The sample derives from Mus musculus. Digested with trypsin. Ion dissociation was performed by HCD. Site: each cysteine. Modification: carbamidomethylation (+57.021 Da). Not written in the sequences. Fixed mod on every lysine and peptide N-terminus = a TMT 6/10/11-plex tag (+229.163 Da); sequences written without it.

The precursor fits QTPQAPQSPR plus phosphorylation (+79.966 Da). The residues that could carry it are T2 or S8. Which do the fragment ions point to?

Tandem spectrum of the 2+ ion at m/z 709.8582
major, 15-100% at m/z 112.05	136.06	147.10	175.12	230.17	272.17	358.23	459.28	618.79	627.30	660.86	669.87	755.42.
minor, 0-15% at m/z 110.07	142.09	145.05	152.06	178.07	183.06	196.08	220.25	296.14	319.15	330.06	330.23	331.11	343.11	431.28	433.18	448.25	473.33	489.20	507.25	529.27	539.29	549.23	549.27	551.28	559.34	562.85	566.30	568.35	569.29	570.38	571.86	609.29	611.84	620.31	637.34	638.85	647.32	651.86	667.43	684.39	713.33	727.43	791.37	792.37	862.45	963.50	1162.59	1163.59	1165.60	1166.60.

Putting the modification on S8 matches b_2 at 459.28, b_4 at 684.39 and b_5 at 755.42; putting it on T2 does not. The modification is placed on S8, which gives QTPQAPQS(+79.97)PR.

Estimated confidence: 99%
Labelled peaks: 660.86 [p-H3PO4²⁺], 272.17 [y_2], 230.17 [tag ion], 459.28 [b_2], 755.42 [b_5], 358.23 [b_1], 175.12 [y_1], 862.45 [y_8-H3PO4], 684.39 [b_4], 330.23 [a_1], 431.28 [a_2], 566.30 [y_5-H3PO4], 727.43 [a_5], 637.34 [y_6-H3PO4]